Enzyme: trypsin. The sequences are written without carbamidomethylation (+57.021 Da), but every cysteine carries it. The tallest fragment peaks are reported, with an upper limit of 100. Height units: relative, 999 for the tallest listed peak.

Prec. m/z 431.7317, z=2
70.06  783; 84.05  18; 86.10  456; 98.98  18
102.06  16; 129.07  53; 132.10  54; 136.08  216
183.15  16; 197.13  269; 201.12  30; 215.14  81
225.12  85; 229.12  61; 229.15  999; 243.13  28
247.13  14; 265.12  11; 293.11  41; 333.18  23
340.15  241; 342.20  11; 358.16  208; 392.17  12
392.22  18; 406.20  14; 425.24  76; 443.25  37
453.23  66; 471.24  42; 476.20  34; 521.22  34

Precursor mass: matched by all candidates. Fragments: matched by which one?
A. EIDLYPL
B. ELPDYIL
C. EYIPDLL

Option A: EIDLYPL.

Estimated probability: 98%
Ion assignments:
229.15: y2
70.06: immonium P
86.10: immonium L/I
340.15: b3-H2O
136.08: immonium Y
358.16: b3
225.12: b2-H2O
215.14: a2
453.23: b4-H2O
229.12: int(ID)
132.10: y1
471.24: b4
443.25: a4
201.12: int(ID-CO)
243.13: b2
84.05: immonium E-H2O
102.06: a1
342.20: int(IDL)